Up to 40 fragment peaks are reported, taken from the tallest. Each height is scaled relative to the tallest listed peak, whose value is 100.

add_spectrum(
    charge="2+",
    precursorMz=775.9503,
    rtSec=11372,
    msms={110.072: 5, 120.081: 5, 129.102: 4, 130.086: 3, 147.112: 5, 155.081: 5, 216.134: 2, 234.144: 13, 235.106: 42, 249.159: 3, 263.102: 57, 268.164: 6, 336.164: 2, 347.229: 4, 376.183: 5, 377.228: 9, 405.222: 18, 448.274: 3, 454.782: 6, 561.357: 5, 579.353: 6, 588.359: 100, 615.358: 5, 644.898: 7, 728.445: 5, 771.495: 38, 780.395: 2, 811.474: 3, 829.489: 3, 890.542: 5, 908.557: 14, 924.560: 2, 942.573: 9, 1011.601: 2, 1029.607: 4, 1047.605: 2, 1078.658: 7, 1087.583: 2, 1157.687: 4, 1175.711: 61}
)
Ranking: {"DFIPGLHPILTLSK": "99%"}
Chemical formula: C74H119N17O19 | Theoretical neutral mass: 1549.8868 Da | Matched intensity: 91% | Neutral mass: 1549.886 Da
Explained peaks: 110.072 Imm-H; 120.081 Imm-F; 129.102 y_1-H2O; 130.086 y_1-NH3; 147.112 y_1; 155.081 internal PG; 216.134 y_2-H2O; 234.144 y_2; 235.106 a_2; 263.102 b_2; 268.164 internal IPG; 347.229 y_3; 376.183 b_3; 405.222 internal PGLH; 448.274 y_4; 454.782 y_8 2+; 561.357 y_5; 579.353 y_11-H2O 2+; 588.359 y_11 2+; 615.358 internal PGLHPI; 644.898 y_12 2+; 771.495 y_7; 780.395 b_7; 890.542 y_8-H2O; 908.557 y_8; 1078.658 y_10; 1157.687 y_11-H2O; 1175.711 y_11

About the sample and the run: Species of origin: Homo sapiens. Conditions of this sample: strain: K562; treatment: none (nuclear proteome); extract: nuclear extract, FASP digest; method: label-free, UPS2 spike-in. Peptides were fragmented with HCD.